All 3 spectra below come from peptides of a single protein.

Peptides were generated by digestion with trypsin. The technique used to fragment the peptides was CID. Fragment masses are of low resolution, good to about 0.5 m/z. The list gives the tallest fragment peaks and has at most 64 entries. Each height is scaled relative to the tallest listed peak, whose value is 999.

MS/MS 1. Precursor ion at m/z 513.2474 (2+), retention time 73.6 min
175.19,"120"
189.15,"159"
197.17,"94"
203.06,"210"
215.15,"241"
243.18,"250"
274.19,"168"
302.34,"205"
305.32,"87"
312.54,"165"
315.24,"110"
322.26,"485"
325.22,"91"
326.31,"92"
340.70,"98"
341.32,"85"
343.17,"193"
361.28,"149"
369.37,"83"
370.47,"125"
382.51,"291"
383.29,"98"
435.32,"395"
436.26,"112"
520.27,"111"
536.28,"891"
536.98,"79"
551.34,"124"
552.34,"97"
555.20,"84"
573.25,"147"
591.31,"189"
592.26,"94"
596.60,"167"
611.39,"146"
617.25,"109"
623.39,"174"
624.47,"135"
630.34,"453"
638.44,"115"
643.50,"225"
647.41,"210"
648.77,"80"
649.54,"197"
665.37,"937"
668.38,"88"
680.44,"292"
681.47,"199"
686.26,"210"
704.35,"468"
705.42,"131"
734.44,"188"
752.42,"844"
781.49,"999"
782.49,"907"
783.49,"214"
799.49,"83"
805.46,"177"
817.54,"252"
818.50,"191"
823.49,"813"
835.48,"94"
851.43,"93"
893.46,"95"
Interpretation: SDASETLFR
Probability correct: 0.99
Annotation: 175.19 [y1], 203.06 [b2], 274.19 [b3], 322.26 [y2], 343.17 [b4-H2O], 435.32 [y3], 436.26 [y3 iso1], 536.28 [y4], 573.25 [b6-H2O], 591.31 [b6], 592.26 [b6 iso1], 647.41 [y5-H2O], 665.37 [y5], 686.26 [b7-H2O], 704.35 [b7], 705.42 [b7 iso1], 734.44 [y6-H2O], 752.42 [y6], 805.46 [y7-H2O], 823.49 [y7], 851.43 [b8]

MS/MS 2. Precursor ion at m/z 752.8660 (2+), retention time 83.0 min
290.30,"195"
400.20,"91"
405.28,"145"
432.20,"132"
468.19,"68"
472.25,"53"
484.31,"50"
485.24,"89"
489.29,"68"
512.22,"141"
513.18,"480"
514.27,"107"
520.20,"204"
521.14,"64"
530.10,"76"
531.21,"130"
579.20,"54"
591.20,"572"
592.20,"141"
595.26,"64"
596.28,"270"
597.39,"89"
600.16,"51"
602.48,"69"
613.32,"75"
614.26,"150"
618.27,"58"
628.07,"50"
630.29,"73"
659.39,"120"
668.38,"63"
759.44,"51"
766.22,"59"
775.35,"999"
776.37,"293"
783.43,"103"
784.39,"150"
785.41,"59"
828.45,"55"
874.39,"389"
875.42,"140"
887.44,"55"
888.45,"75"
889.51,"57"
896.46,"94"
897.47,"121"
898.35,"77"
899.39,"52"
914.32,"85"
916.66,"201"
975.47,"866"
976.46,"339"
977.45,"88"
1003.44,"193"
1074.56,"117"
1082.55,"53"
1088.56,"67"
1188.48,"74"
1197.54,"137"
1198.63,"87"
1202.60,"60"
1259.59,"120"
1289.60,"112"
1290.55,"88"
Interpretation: QSSNITVALADDDR
Probability correct: 0.99
Annotation: 290.30 [y2], 400.20 [b4-NH3], 405.28 [y3], 512.22 [b5-H2O], 513.18 [b5-NH3], 514.27 [b5-NH3 iso1], 520.20 [y4], 521.14 [y4 iso1], 591.20 [y5], 592.20 [y5 iso1], 613.32 [b6-H2O], 614.26 [b6-NH3], 775.35 [y7], 776.37 [y7 iso1], 783.43 [b8-H2O], 784.39 [b8-NH3], 785.41 [b8-NH3 iso1], 874.39 [y8], 875.42 [y8 iso1], 896.46 [b9-H2O], 897.47 [b9-NH3], 898.35 [b9-NH3 iso1], 975.47 [y9], 976.46 [y9 iso1], 1082.55 [b11-H2O], 1088.56 [y10], 1197.54 [b12-H2O], 1198.63 [b12-H2O iso1], 1202.60 [y11], 1289.60 [y12], 1290.55 [y12 iso1]

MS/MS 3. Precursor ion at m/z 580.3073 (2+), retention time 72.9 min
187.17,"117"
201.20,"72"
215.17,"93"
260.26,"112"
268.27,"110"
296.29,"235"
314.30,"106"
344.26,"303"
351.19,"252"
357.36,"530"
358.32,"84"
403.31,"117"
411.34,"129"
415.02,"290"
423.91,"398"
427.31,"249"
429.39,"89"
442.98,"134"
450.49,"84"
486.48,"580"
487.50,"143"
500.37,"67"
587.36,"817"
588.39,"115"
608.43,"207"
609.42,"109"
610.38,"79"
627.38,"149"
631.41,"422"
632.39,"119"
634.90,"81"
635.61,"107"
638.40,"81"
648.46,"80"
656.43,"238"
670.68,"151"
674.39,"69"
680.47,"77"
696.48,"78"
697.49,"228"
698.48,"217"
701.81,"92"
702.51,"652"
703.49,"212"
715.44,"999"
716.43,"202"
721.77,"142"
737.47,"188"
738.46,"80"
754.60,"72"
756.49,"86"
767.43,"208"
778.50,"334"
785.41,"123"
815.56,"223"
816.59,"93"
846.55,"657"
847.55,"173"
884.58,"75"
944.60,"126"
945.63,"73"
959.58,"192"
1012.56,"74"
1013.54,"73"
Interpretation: EAIMQTEPLK
Probability correct: 0.99
Annotation: 201.20 [b2], 260.26 [y2], 296.29 [b3-H2O], 314.30 [b3], 357.36 [y3], 423.91 [y7^2], 427.31 [b4-H2O], 486.48 [y4], 487.50 [y4 iso1], 587.36 [y5], 588.39 [y5 iso1], 656.43 [b6-H2O], 674.39 [b6], 697.49 [y6-H2O], 715.44 [y6], 716.43 [y6 iso1], 785.41 [b7-H2O], 846.55 [y7], 847.55 [y7 iso1], 959.58 [y8], 1012.56 [y9-H2O]

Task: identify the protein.
Endonuclease MutS2 (mutS2, A0A1Z3NA11, Bdellovibrio bacteriovorus).

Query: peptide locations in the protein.
EAIMQTEPLK (27-36), SDASETLFR (141-149), QSSNITVALADDDR (684-697).

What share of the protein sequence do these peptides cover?
That is 33 of 776 residues, so 4%.